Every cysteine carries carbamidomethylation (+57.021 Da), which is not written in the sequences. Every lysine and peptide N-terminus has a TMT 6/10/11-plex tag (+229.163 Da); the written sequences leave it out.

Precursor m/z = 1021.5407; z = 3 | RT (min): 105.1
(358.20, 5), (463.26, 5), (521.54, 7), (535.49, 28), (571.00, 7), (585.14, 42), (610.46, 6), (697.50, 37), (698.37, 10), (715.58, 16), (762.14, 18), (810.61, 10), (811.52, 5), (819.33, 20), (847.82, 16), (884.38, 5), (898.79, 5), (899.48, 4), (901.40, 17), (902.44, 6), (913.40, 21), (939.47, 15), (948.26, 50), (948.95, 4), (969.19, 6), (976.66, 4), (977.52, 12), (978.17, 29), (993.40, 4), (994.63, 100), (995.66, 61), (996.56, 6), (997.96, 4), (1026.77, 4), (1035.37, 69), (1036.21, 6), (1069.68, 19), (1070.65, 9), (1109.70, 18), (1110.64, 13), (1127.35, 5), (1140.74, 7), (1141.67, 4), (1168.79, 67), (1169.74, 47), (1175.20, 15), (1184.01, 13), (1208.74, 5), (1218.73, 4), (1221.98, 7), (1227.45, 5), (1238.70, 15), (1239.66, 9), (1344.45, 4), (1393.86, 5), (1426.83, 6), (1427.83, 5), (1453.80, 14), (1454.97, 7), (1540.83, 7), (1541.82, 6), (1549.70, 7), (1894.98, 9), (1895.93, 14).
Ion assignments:
y2	463.26
y3	610.46
y4	697.50
y5	810.61
y7	994.63
y8	1109.70
y9	1238.70
y11	1426.83
y12	1540.83
y14^2	899.48
y15	1894.98
y15^2	948.26
b2	715.58
b5	1069.68
b5^2	535.49
b6	1168.79
b6^2	585.14
b8	1393.86
b10^2	819.33
b11^2	847.82
b12^2	913.40
b13^2	977.52
b14^2	1035.37
b16^2	1127.35
b17^2	1184.01
b18^2	1227.45
y7-18	976.66
a6	1140.74
b9^2 or y12-18^2	762.14
y4 13C	698.37
y5 13C	811.52
y7 13C	995.66
b5 13C	1070.65
y8 13C	1110.64
b6 13C	1169.74
y9 13C	1239.66
y11 13C	1427.83
y12 13C	1541.82
Assignment: QKPQEVPQENGMEDPSISFSK
Match probability: 99%
Theoretical neutral mass: 3061.5999 Da
Backbone bonds with an ion: 15 of 20
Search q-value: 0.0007
Protein: Nucleolar protein 56 (NOP56, O00567)
Taxon: Homo sapiens
Stretches of unproven order: Q1-K2, P3-E5, P15-S16, S20-K21

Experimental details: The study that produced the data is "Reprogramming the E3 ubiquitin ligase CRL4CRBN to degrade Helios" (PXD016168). The sample was sourced from Homo sapiens. The protease used was trypsin. Note that the data were acquired on Orbitrap Fusion Lumos with CID fragmentation. Low-resolution MS/MS; allow 0.5 m/z on fragment masses.